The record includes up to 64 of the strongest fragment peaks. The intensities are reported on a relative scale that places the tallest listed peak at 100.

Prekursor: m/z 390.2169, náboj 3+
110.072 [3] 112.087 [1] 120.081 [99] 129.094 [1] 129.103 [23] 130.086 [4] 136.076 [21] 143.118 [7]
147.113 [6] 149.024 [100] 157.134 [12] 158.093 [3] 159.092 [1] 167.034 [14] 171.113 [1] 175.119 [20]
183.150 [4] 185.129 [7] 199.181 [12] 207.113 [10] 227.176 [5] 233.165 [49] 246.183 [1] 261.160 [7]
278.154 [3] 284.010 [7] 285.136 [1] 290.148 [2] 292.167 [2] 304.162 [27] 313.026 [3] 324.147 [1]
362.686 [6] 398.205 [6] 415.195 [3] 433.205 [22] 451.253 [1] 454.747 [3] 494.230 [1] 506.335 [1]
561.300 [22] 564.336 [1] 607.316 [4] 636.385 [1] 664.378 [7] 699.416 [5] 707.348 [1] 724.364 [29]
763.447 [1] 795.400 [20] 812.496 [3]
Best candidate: FLLAYKEER
Assignment confidence: very high
Elemental formula: C55H85N13O15 | Theoretical neutral mass: 1167.6288 Da | Share of listed intensity explained: 63% | Bonds covered: 7 of 8 | Source protein: DNA polymerase epsilon catalytic subunit A (POLE, Q07864) | Position in protein: 1571-1579 | Species: Homo sapiens
Fragment assignments:
ion	m/z
R-17 immonium	112.09
F immonium	120.08
Y immonium	136.08
internal LA-28	157.13
y1-17	158.09
y1	175.12
internal LA	185.13
internal LL-28	199.18
internal LL	227.18
a2	233.17
b2	261.16
internal YK	292.17
y2	304.16
y5^2	362.69
y6^2	398.21
y3-18	415.20
y3	433.21
y7^2	454.75
y4	561.30
y5	724.36
y6	795.40

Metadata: Sample: Homo sapiens. enzyme=trypsin. MS/MS fragmentation: HCD.